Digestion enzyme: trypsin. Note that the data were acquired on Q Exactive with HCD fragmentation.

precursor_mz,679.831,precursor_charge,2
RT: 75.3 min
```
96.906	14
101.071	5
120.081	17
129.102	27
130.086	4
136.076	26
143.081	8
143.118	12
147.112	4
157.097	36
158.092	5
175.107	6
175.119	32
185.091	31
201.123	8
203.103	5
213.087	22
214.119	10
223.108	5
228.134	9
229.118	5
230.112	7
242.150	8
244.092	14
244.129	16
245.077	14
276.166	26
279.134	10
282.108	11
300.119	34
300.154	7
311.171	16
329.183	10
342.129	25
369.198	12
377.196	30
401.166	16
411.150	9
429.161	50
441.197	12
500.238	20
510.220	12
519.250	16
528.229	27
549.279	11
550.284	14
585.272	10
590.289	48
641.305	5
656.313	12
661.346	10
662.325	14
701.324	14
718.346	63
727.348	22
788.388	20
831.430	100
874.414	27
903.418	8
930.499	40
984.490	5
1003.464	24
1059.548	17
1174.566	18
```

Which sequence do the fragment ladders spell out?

The precursor is at m/z 679.831, its charge is 2+, and its neutral mass is 1357.647 Da.

y ladder, starting at 19.018 for water plus a proton, read from the C-terminus:
y1 175.119: +156.101 = R
y2 276.166: +101.047 = T
y4 519.250: +243.084 = possibly D + Q, or E + N, or G + W
y5 590.289: +71.039 = A
y6 718.346: +128.057 = Q
y7 831.430: +113.084 = L/I
y8 930.499: +99.069 = V
y9 1059.548: +129.049 = E
y10 1174.566: +115.018 = D
Interval from the last y ion to the full peptide (MH+): 184.09 = possibly P + S

b-ion ladder, read starting at the N-terminus, from a single proton (1.007):
b2 185.091: +184.084 = possibly P + S
b3 300.119: +115.028 = D
b4 429.161: +129.042 = E
b5 528.229: +99.068 = V

These steps get as far as (184.084 Da)DEVLQA(243.084 Da)TR, leaving the gaps open. I and L are not distinguished.

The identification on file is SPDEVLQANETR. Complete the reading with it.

184.084 Da is SP, whose residues add up to 184.085.
243.084 Da is NE, whose residues add up to 243.086.
Whole peptide: calculated 1357.647 Da, measured 1357.647.

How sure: 99%
What each peak is:
  101.071 immonium Q
  157.097 a2
  158.092 y1-NH3
  175.119 y1
  185.091 b2
  201.123 internal EV-CO
  213.087 internal PD
  229.118 internal EV
  242.150 internal LQ
  244.092 internal NE
  245.077 internal DE
  276.166 y2
  282.108 b3-H2O
  300.119 b3
  342.129 internal PDE
  401.166 a4
  411.150 b4-H2O
  429.161 b4
  441.197 internal PDEV
  500.238 a5
  510.220 b5-H2O
  519.250 y4
  528.229 b5
  590.289 y5
  701.324 y6-NH3
  718.346 y6
  831.430 y7
  930.499 y8
  1059.548 y9
  1174.566 y10